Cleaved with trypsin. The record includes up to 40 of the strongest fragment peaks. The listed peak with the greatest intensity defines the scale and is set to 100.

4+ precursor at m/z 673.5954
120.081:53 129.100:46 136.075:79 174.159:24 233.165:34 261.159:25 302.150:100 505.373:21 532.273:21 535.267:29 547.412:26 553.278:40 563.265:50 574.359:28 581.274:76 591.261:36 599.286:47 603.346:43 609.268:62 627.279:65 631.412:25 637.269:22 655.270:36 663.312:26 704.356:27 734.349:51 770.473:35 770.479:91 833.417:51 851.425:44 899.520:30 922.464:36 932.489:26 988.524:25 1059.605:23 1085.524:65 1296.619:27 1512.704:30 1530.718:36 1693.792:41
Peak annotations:
- 574.359: y6+
- 770.479: y8+ +PV
- 899.520: y9+ +E
- 1296.619: b11+
- 1530.718: b13+ +FS
- 1693.792: b14+ +Y
- 1512.704: b13-H2O+
- 120.081: imm F
- 136.075: imm Y
Putative IDs:
- RNEEEDAKNPLFSYVEPVVVASAK (probable)
PTMs: none
Molecular formula: C119H187N31O40
Share of listed intensity explained: 25%
Backbone bonds with an ion: 6 of 23
Precursor neutral mass: 2690.352 Da